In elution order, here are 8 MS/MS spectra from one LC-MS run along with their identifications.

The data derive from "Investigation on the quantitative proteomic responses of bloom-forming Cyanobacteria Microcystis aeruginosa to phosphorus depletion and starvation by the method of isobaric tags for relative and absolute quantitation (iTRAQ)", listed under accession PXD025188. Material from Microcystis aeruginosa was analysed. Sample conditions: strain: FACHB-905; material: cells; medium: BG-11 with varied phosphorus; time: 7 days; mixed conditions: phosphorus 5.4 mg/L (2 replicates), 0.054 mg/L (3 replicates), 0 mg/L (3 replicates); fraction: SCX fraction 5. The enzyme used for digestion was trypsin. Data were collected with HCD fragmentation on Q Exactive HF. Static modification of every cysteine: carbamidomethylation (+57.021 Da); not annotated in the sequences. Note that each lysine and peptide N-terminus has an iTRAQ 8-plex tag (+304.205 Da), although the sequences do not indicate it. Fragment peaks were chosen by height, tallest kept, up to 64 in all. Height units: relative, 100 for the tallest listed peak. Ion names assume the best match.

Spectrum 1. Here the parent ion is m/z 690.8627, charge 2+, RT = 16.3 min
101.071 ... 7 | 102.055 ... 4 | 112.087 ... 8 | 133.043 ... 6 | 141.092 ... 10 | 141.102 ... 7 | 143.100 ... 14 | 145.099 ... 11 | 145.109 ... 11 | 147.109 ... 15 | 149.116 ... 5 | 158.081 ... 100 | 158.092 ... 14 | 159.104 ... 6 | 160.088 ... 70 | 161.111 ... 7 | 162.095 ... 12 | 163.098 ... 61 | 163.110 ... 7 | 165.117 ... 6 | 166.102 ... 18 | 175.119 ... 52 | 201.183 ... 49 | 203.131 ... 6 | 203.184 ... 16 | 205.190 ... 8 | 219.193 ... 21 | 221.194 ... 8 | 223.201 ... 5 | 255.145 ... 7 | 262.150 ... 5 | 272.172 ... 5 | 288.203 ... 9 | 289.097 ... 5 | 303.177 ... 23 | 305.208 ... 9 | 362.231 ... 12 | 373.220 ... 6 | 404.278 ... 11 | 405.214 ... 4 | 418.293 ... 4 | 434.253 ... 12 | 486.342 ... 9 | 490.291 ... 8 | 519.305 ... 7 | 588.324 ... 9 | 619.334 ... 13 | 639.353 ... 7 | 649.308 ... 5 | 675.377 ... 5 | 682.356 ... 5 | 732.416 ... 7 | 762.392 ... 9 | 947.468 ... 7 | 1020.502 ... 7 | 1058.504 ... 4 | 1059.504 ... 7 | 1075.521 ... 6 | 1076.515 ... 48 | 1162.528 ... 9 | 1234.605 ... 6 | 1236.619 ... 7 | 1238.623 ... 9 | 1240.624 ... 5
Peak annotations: [(101.071, "immonium Q"), (102.055, "immonium E"), (112.087, "immonium R-NH3"), (133.043, "immonium C(cam)"), (158.092, "y1-NH3"), (175.119, "y1"), (262.150, "y2"), (362.231, "b1"), (490.291, "b2"), (619.334, "b3"), (649.308, "y5"), (682.356, "prec-NH3²⁺"), (732.416, "b4"), (762.392, "y6"), (1020.502, "b6")]
Best hit: GQEICQVSR
ID confidence: firm
Other possibilities: none
Precursor mass error: -1.8 ppm | Explained intensity: 18% | Stretches of unproven order: C5-Q6

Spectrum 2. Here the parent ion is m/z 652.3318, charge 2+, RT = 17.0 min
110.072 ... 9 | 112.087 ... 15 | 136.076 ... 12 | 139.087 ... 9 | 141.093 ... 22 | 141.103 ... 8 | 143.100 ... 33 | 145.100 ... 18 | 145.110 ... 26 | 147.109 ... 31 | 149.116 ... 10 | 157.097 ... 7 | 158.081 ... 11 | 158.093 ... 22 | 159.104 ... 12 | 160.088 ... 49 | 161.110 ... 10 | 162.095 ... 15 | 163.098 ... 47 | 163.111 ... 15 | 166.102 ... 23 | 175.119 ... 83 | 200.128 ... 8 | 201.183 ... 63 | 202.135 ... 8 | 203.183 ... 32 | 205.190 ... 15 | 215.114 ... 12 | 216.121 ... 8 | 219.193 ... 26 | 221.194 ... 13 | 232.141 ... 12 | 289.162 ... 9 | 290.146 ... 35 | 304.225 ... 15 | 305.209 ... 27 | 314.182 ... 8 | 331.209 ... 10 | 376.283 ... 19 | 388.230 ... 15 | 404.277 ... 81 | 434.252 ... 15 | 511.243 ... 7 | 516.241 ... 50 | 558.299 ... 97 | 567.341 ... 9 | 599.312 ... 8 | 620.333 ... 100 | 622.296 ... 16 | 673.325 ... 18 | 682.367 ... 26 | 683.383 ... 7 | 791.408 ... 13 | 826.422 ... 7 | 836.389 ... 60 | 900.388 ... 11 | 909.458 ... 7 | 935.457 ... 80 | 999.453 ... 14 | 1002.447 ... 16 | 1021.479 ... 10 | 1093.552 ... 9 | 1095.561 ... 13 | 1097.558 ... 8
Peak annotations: [(112.087, "immonium R-NH3"), (136.076, "immonium Y"), (158.093, "y1-NH3"), (175.119, "y1"), (215.114, "y2-NH3"), (232.141, "y2"), (314.182, "y3-NH3"), (331.209, "y3"), (376.283, "a1"), (404.277, "b1"), (558.299, "y6-CH4SO"), (567.341, "b2"), (620.333, "prec-CH4SO²⁺"), (622.296, "y6"), (673.325, "y7-CH4SO"), (682.367, "b3"), (826.422, "b5"), (836.389, "y8-CH4SO"), (900.388, "y8"), (909.458, "b6-CH4SO")]
Best hit: VYDGSM[Oxidation]VGR
ID confidence: firm
Other possibilities: none
Precursor mass error: -4.2 ppm | Explained intensity: 41% | Stretches of unproven order: G4-S5

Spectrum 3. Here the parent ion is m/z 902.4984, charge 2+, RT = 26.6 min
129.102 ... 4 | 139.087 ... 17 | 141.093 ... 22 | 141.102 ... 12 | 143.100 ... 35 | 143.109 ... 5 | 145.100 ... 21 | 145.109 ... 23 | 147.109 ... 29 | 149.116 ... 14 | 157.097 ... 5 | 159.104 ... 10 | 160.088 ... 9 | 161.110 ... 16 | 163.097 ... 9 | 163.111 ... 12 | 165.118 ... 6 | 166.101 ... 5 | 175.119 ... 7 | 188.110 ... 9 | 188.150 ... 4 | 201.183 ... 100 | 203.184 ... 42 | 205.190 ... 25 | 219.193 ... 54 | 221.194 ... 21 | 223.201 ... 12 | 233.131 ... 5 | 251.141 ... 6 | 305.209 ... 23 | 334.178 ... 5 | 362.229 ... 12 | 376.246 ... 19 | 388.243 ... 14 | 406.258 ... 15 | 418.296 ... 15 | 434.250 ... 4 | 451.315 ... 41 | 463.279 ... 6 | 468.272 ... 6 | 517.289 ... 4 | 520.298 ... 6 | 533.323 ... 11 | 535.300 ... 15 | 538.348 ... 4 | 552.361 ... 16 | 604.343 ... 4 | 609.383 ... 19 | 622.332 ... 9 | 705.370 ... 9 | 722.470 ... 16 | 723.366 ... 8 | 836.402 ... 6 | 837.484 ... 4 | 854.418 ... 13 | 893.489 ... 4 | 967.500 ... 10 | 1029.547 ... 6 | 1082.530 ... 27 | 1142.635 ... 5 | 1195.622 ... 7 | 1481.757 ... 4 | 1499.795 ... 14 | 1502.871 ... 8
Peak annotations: [(305.209, "tag ion"), (406.258, "b1"), (451.315, "y1"), (517.289, "b2-H2O"), (535.300, "b2"), (552.361, "y2"), (609.383, "y3"), (622.332, "b3"), (705.370, "b4-H2O"), (722.470, "y4"), (836.402, "b5-H2O"), (854.418, "b5"), (893.489, "prec-H2O²⁺"), (967.500, "b6"), (1082.530, "b7"), (1195.622, "b8")]
Best hit: TESTMLDLGTK
ID confidence: firm
Other possibilities: none
Precursor mass error: -4.8 ppm | Explained intensity: 25% | Stretches of unproven order: T4-M5

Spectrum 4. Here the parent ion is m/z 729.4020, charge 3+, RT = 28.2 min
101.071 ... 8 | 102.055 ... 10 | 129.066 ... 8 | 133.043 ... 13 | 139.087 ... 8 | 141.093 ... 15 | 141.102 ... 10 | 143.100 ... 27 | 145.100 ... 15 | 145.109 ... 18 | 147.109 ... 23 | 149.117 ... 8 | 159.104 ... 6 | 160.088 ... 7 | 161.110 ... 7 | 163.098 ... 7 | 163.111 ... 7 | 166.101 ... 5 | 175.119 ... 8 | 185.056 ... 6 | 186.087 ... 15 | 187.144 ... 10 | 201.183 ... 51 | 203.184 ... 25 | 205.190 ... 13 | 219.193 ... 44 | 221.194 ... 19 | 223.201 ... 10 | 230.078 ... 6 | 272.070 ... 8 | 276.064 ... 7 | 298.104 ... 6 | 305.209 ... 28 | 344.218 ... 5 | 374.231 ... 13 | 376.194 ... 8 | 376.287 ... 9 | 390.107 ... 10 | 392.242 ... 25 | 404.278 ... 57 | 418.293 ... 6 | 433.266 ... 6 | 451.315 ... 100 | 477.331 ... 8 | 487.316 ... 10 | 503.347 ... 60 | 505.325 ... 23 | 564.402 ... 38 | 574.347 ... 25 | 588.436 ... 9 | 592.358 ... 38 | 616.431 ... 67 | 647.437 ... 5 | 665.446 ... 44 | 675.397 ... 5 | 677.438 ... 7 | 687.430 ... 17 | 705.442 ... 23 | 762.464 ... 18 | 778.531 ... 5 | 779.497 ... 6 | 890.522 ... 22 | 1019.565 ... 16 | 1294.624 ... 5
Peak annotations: [(101.071, "immonium Q"), (102.055, "immonium E"), (133.043, "immonium C(cam)"), (305.209, "tag ion"), (390.107, "int(CDN)"), (392.242, "b1"), (451.315, "y1"), (477.331, "a2"), (487.316, "b2-H2O"), (505.325, "b2"), (564.402, "y2"), (574.347, "b3-H2O"), (592.358, "b3"), (647.437, "y3-H2O"), (665.446, "y3"), (687.430, "b4-H2O"), (705.442, "b4"), (762.464, "b5"), (778.531, "y4"), (890.522, "b6"), (1019.565, "b7"), (1294.624, "b9")]
Best hit: SLSLGQECDNLTIK
ID confidence: firm
Other possibilities: none
Precursor mass error: -1.5 ppm | Explained intensity: 43% | Stretches of unproven order: C8-D9

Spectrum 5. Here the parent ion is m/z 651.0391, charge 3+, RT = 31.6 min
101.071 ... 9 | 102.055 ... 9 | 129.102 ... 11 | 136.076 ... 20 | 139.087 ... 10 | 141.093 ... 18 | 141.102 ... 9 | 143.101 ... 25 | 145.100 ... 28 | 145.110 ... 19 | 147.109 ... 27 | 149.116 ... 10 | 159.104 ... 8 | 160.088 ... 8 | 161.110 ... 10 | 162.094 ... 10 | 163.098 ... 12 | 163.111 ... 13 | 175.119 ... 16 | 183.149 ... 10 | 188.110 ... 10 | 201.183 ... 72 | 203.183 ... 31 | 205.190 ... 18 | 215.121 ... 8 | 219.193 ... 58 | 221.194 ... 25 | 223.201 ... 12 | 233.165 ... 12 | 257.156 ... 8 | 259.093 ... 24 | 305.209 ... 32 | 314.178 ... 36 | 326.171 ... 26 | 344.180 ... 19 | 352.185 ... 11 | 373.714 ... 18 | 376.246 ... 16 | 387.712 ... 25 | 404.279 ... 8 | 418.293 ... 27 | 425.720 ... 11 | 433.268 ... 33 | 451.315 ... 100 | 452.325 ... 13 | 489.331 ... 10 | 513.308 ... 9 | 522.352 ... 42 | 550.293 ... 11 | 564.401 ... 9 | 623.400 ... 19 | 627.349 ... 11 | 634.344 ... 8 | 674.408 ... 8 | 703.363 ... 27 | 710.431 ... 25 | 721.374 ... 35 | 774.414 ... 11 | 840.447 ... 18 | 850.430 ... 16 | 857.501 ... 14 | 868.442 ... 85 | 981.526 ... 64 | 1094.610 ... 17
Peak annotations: [(101.071, "immonium Q"), (305.209, "tag ion"), (433.268, "b1"), (451.315, "y1"), (522.352, "y2"), (623.400, "y3"), (634.344, "b4"), (703.363, "b5-H2O"), (710.431, "y4"), (721.374, "b5"), (840.447, "a6"), (850.430, "b6-H2O"), (857.501, "y5"), (868.442, "b6"), (981.526, "b7"), (1094.610, "b8")]
Best hit: QSGGSFIIFSTAK
ID confidence: firm
Other possibilities: none
Precursor mass error: -4.2 ppm | Explained intensity: 40% | Stretches of unproven order: S2-G4

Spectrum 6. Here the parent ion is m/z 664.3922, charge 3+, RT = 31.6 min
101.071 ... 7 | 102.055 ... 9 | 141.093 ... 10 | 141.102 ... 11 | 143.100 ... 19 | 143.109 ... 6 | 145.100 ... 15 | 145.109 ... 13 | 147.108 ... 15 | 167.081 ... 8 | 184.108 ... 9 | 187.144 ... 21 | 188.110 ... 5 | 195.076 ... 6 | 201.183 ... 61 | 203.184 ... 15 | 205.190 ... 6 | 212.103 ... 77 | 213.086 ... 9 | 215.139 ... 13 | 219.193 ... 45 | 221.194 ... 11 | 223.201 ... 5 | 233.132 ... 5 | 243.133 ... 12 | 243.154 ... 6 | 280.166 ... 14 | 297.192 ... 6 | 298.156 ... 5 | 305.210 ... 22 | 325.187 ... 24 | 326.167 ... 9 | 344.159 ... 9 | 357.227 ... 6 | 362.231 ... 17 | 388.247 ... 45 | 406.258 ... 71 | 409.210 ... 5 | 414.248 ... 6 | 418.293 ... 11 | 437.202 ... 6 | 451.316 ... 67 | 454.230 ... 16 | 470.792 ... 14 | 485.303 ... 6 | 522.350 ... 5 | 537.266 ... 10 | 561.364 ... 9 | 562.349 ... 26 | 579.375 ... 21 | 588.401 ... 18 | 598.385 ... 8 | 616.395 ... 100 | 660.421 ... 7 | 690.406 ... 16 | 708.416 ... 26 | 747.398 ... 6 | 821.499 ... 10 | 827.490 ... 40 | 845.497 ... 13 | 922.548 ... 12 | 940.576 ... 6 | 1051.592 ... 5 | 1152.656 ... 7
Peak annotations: [(101.071, "immonium Q"), (102.055, "immonium E"), (305.210, "tag ion"), (325.187, "int(LPN)"), (406.258, "b1"), (451.316, "y1"), (454.230, "int(PNLE)"), (485.303, "b2-H2O"), (561.364, "y2-H2O"), (562.349, "y2-NH3"), (579.375, "y2"), (588.401, "a3"), (598.385, "b3-H2O"), (616.395, "b3"), (690.406, "y3-H2O"), (708.416, "y3"), (821.499, "y4"), (827.490, "b5"), (922.548, "y5"), (940.576, "b6"), (1051.592, "y6"), (1152.656, "b8-H2O")]
Best hit: TPLPNLETLEQK
ID confidence: firm
Other possibilities: none
Precursor mass error: -0.6 ppm | Explained intensity: 47% | Stretches of unproven order: P2-L3, P4-N5

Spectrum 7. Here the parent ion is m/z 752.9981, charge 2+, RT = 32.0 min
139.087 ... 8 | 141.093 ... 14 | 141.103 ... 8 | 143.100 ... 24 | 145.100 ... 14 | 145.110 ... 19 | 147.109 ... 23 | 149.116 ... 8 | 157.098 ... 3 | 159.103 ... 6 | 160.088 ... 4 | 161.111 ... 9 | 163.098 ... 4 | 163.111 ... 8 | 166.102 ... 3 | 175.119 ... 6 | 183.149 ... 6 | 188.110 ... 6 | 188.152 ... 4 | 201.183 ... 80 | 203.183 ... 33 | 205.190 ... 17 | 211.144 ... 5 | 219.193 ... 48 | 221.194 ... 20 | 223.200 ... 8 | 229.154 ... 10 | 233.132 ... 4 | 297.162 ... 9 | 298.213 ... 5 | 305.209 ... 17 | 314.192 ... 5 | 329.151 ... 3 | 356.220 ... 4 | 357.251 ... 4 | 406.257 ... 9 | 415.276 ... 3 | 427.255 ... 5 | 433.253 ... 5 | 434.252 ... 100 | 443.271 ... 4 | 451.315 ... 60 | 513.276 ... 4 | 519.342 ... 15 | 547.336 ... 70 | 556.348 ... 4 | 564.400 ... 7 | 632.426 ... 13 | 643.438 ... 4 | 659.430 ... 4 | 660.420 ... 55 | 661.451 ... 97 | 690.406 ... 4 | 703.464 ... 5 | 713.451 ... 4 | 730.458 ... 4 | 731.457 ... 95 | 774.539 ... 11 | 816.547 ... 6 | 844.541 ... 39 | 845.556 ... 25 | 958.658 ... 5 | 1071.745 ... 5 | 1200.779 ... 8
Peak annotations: [(183.149, "int(IP-CO)"), (211.144, "int(IP)"), (298.213, "int(LIA)"), (305.209, "tag ion"), (406.257, "a1"), (434.252, "b1"), (451.315, "y1"), (519.342, "a2"), (547.336, "b2"), (564.400, "y2"), (632.426, "a3"), (643.438, "y3-H2O"), (660.420, "b3"), (661.451, "y3"), (703.464, "a4"), (713.451, "b4-H2O"), (731.457, "b4"), (774.539, "y4"), (816.547, "a5"), (844.541, "b5"), (958.658, "y6"), (1071.745, "y7")]
Best hit: ELIAIPLK
ID confidence: firm
Other possibilities: none
Precursor mass error: -2.2 ppm | Explained intensity: 57% | Stretches of unproven order: none

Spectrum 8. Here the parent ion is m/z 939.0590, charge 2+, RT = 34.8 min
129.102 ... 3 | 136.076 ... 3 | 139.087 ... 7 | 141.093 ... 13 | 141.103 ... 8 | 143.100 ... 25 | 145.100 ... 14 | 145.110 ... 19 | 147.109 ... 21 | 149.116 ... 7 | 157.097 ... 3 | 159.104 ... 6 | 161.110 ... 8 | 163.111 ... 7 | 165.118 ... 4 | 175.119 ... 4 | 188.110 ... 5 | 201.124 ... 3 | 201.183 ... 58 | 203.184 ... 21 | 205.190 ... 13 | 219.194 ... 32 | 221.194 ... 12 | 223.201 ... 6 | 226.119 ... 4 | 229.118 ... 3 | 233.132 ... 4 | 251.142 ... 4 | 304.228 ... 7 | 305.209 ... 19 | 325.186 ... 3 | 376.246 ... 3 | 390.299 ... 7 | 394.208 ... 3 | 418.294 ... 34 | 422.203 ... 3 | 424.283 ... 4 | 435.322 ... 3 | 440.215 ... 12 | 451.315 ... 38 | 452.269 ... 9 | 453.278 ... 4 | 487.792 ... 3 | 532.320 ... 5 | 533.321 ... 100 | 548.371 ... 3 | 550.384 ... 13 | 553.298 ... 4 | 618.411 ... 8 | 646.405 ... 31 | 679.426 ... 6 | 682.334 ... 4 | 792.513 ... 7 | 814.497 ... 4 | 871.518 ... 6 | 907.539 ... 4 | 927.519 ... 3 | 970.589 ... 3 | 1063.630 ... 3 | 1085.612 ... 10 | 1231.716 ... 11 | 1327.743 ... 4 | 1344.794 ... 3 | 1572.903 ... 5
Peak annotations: [(129.102, "int(GV-CO)"), (157.097, "int(GV)"), (201.124, "int(DL-CO)"), (226.119, "int(PAG)"), (229.118, "int(DL)"), (305.209, "tag ion"), (325.186, "int(PAGV)"), (390.299, "a1"), (418.294, "b1"), (440.215, "int(PAGVD)"), (451.315, "y1"), (532.320, "y7²⁺"), (533.321, "b2"), (550.384, "y2"), (553.298, "int(PAGVDI)"), (618.411, "a3"), (646.405, "b3"), (679.426, "y3"), (792.513, "y4"), (814.497, "b5"), (871.518, "b6"), (907.539, "y5"), (970.589, "b7"), (1063.630, "y7"), (1085.612, "b8"), (1231.716, "y9"), (1327.743, "b10"), (1344.794, "y10")]
Best hit: LDLPAGVDIEVK
ID confidence: firm
Other possibilities: none
Precursor mass error: -5.1 ppm | Explained intensity: 50% | Stretches of unproven order: P4-A5